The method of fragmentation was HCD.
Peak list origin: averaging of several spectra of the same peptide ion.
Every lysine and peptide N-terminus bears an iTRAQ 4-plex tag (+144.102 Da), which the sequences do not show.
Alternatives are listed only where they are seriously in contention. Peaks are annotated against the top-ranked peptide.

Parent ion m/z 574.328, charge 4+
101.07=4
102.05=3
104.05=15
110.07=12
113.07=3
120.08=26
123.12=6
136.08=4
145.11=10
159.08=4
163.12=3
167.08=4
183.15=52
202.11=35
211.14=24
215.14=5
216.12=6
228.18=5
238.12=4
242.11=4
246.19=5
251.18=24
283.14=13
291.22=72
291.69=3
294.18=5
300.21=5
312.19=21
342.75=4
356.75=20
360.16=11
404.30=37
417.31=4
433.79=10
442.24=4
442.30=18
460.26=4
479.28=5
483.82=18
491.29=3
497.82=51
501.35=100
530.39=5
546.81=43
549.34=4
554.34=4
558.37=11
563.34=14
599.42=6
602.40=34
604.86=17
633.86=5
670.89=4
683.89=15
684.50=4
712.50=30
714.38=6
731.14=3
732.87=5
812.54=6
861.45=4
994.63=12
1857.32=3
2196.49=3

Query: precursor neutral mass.
The neutral mass is 2293.283 Da, from (m/z − 1.00728) × 4.

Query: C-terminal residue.
Residue: lysine (K).

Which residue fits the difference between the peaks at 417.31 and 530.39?
Spacing 113.08 -> leucine or isoleucine (L/I), residue mass 113.08.

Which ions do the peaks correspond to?
101.07 = immonium Q; 104.05 = immonium M; 145.11 = tag ion; 159.08 = int(TG); 183.15 = int(LP-CO); 211.14 = int(LP); 215.14 = int(IT); 251.18 = y3 2+; 283.14 = int(PGQ); 291.22 = y1; 294.18 = int(TPI-H2O); 300.21 = b3-H3PO4 2+; 312.19 = int(TPI); 356.75 = b4-H3PO4 2+; 404.30 = y2; 417.31 = b1; 433.79 = b6-H3PO4 2+; 497.82 = b7-H3PO4 2+; 501.35 = y3; 530.39 = b2; 546.81 = b7 2+; 563.34 = b8-H3PO4 2+; 599.42 = b3-H3PO4; 602.40 = y4; 712.50 = b4-H3PO4; 812.54 = y6; 994.63 = b7-H3PO4

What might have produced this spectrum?
KIS[+79.9663]LPGQMTGTPITPLK - confident, 99%